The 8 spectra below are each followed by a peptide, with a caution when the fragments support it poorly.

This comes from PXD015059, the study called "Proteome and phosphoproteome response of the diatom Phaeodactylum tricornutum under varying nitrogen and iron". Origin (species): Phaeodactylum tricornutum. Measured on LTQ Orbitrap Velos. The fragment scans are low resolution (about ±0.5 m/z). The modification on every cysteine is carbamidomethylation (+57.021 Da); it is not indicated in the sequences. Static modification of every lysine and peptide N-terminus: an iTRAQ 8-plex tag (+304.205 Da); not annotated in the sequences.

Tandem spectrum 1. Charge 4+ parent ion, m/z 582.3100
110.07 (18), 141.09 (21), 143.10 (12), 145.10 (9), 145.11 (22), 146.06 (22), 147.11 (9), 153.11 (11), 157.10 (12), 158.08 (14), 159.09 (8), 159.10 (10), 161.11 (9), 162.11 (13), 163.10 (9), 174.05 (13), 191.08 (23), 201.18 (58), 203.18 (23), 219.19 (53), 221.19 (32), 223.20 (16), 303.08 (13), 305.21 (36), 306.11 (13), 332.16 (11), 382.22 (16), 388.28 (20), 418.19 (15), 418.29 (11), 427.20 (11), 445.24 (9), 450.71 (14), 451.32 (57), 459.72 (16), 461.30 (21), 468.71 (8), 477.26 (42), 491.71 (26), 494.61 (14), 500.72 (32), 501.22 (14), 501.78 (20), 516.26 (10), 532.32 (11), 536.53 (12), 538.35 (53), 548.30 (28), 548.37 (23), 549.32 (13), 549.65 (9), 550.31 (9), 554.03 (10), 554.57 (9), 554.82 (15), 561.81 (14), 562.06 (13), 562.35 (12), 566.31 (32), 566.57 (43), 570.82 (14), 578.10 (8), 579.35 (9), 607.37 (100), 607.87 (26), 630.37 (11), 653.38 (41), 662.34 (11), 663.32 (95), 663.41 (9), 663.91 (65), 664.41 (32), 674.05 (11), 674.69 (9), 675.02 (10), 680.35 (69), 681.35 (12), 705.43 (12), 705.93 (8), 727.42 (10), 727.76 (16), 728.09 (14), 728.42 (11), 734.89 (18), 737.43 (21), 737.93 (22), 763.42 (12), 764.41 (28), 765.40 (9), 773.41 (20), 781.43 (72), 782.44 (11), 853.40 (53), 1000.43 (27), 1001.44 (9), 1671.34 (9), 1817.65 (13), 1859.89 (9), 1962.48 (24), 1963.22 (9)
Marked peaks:
y1 +K	451.32
y2 +D	566.31
y8^2	607.37
y10^2 +FL	737.43
b5	853.40
y10-H2O^2	728.42
y6^2 or b6^2	500.72
y2-H2O or b7-H2O^2	548.30
y9^2 or b9^2	663.91
b6 or y6	1000.43
parent-H2O^4	578.10
Candidate sequences:
- VNGMM[+15.9949]FLVNVYDGDK [75%]
- VNGM[+15.9949]MFLVNVYDGDK [20%]

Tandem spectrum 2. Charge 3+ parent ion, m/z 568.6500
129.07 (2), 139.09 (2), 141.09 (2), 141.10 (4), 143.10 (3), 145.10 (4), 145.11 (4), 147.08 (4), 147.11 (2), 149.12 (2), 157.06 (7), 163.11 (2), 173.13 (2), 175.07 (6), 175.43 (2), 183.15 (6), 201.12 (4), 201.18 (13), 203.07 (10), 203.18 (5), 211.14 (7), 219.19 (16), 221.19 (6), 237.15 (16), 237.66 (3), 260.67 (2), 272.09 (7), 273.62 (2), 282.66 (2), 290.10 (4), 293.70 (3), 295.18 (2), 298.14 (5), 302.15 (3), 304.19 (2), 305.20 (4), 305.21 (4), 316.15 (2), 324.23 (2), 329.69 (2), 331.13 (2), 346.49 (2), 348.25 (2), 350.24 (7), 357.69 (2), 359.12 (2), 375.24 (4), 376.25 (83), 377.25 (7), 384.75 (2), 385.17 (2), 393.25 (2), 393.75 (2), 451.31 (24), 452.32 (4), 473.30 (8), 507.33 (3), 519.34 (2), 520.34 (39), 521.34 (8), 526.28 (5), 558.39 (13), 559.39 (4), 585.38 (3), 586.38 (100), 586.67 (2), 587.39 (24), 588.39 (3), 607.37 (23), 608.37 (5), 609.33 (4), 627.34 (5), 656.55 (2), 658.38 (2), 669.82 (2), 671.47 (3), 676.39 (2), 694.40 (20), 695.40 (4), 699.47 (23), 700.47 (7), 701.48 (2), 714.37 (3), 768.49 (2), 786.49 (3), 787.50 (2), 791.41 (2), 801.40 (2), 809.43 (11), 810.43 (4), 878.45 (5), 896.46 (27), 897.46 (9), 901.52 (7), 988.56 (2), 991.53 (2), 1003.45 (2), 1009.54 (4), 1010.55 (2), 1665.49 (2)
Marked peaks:
y1 +R	175.07
y2 +K	607.37
y3 +S	694.40
b1 +A	376.25
b3 +LP	586.38
b5 +AG	714.37
y1-H2O	157.06
a3	558.39
b1 iso1	377.25
y3 iso1	695.40
Candidate sequences:
- ALPAGES[+79.9663]SKR [80%]
- ALPAGESS[+79.9663]KR [10%]

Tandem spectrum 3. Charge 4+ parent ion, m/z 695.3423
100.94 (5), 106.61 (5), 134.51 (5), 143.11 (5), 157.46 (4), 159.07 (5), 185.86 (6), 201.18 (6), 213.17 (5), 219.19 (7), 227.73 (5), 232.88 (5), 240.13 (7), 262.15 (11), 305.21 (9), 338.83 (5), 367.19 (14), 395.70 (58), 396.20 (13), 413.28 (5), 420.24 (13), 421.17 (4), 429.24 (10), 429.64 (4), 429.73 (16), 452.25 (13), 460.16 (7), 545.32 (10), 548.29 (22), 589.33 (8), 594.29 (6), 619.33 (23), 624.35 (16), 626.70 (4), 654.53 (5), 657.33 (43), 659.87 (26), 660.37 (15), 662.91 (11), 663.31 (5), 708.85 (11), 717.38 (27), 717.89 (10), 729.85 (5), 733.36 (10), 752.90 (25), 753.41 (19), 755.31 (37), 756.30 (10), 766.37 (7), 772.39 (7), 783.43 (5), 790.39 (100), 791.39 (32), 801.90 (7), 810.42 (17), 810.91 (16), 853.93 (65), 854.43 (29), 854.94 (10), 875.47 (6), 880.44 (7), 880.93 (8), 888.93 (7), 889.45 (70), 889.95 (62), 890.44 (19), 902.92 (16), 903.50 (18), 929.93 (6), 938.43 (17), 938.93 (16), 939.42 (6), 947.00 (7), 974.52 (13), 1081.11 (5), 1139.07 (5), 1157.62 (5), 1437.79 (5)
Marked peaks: no assignments
Candidate sequences: no confident match

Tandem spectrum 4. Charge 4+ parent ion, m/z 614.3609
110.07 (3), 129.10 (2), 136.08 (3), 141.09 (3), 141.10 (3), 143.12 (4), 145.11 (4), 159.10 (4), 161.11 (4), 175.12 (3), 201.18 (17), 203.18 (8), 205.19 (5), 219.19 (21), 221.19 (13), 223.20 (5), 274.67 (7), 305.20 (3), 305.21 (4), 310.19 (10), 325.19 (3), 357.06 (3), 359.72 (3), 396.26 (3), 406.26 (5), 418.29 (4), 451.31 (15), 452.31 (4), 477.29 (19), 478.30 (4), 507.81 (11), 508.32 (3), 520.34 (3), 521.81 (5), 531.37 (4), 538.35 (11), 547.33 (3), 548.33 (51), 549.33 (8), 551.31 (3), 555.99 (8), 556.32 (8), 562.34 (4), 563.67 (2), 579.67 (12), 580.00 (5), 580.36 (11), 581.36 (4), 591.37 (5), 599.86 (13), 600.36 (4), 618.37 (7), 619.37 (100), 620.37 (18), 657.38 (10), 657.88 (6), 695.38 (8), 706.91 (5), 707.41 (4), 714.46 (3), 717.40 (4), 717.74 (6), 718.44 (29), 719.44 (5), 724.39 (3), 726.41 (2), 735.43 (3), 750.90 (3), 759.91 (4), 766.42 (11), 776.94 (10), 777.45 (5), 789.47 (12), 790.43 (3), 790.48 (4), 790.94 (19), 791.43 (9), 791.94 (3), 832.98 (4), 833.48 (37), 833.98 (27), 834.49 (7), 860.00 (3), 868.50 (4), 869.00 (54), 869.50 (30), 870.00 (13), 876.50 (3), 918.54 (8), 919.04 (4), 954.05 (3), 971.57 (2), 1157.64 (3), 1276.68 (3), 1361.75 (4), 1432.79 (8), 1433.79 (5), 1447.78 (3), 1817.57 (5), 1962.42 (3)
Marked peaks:
y1 +K	451.31
y2 +P	548.33
y2^2	274.67
y3 +A	619.37
y3^2	310.19
y4 +V	718.44
y4^2	359.72
y5 +A	789.47
y9	1157.64
y9^2	579.67
b2 +FQ	580.36
b13^2	868.50
y2-NH3	531.37
b2-H2O	562.34
b8-H3PO4^2	599.86
b14-H3PO4^2	869.50
y2 iso1	549.33
b2 iso1	581.36
y3 iso1	620.37
Candidate sequences:
- FQIPP[+15.9949]LP[+15.9949]S[+79.9663]IAAIAVAPK selected as M+1 [85%]
- FQIP[+15.9949]PLP[+15.9949]S[+79.9663]IAAIAVAPK selected as M+1 [5%]

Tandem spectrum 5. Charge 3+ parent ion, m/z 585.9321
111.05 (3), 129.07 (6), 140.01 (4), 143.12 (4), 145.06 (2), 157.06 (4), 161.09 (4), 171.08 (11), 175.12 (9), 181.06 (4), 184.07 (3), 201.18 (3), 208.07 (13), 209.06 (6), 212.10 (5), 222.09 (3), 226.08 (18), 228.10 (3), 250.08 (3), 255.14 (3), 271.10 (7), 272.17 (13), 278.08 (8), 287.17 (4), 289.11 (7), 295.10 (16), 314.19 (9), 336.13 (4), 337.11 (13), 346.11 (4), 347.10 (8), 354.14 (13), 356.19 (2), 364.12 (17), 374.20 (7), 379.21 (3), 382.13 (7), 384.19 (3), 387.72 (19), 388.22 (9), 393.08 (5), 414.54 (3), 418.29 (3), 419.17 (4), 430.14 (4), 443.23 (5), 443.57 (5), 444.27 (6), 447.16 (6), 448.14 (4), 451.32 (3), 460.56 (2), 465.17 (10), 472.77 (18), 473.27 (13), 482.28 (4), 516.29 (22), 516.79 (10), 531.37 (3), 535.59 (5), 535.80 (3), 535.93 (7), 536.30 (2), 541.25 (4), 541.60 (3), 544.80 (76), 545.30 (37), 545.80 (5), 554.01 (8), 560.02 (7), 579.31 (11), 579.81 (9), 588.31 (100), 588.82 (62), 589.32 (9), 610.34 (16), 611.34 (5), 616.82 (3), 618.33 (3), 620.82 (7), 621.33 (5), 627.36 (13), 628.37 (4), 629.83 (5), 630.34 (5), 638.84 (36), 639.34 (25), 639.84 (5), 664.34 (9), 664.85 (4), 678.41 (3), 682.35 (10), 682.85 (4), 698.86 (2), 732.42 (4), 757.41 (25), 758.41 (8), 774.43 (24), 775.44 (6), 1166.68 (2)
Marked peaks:
y1 +R	175.12
y4 +AAL	430.14
y6 +AE	630.34
y11^2	588.31
b1 +P[+15.9949]	418.29
y11-H2O^2	579.31
y12-H3PO4^2	620.82
Candidate sequences:
- P[+15.9949]YS[+79.9663]GSSM[+15.9949]AEAALR [50%]
- P[+15.9949]YSGSS[+79.9663]M[+15.9949]AEAALR [20%]
- P[+15.9949]YSGS[+79.9663]SM[+15.9949]AEAALR [15%]

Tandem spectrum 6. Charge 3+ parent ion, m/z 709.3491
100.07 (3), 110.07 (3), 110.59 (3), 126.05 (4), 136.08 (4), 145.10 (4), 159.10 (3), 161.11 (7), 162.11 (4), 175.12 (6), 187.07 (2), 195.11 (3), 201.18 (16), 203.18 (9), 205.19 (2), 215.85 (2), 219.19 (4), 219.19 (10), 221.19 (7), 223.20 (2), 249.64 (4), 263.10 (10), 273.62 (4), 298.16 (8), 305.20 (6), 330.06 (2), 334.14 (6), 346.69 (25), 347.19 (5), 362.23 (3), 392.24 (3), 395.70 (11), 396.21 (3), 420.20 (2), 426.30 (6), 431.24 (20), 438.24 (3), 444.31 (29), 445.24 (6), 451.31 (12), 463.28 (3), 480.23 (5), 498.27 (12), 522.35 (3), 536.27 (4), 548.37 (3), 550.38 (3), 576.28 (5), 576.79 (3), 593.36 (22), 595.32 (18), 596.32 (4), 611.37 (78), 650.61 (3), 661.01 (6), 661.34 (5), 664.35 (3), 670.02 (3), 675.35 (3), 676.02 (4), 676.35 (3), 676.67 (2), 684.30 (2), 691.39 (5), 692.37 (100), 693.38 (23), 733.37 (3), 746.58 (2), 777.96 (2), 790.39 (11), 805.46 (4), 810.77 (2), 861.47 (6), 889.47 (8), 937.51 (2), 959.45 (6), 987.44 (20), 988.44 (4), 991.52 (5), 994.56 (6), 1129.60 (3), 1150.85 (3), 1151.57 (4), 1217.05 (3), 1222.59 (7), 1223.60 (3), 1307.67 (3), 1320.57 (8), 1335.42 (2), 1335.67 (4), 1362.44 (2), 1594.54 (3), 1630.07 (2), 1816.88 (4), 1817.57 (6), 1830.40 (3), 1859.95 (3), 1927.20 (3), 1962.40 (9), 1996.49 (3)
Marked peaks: no assignments
Candidate sequences: unidentified

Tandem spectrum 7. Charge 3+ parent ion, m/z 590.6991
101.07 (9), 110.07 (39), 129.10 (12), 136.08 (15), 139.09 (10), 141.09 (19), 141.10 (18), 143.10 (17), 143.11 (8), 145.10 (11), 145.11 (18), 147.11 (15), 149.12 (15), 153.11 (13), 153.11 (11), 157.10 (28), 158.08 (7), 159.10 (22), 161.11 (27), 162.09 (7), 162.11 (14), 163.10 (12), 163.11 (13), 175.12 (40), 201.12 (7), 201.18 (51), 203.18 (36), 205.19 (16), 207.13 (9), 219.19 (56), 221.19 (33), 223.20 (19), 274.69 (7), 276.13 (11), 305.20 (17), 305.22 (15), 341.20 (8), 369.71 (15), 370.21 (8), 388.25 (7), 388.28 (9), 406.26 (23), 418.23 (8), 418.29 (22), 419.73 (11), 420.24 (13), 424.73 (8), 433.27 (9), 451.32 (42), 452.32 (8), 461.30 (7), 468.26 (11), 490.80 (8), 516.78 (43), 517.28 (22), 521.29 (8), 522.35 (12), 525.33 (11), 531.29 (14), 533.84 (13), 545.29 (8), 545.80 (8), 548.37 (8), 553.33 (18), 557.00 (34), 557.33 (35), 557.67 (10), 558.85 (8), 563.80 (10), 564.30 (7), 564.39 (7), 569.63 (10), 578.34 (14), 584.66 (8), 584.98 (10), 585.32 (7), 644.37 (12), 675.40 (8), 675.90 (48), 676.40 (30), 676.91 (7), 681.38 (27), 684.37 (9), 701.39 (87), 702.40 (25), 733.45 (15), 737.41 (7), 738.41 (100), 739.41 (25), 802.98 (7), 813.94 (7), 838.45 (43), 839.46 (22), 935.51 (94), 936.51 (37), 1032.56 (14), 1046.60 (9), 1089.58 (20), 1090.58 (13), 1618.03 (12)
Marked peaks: no assignments
Candidate sequences: not identified

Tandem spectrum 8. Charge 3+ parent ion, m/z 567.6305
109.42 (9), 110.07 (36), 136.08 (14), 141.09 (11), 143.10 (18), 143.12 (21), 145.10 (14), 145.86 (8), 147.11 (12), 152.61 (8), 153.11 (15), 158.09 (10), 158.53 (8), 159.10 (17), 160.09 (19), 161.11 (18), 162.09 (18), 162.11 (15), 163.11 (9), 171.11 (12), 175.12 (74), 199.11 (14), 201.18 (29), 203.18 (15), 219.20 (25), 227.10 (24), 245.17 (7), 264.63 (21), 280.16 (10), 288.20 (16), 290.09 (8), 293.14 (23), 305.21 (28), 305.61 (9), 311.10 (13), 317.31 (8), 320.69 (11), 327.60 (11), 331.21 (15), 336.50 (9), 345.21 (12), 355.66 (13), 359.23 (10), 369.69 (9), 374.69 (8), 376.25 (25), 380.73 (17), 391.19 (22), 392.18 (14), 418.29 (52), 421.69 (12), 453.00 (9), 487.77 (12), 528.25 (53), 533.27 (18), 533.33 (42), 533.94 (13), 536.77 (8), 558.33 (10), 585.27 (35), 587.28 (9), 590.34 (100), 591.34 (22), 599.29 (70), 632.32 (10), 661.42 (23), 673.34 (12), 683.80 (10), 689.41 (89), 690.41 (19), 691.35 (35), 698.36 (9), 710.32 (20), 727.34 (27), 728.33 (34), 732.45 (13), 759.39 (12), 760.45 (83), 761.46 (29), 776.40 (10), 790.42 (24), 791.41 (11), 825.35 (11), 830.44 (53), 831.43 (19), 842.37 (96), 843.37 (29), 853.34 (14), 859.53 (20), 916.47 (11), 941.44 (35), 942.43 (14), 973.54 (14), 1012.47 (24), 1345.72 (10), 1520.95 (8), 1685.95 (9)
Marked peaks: no assignments
Candidate sequences: unidentified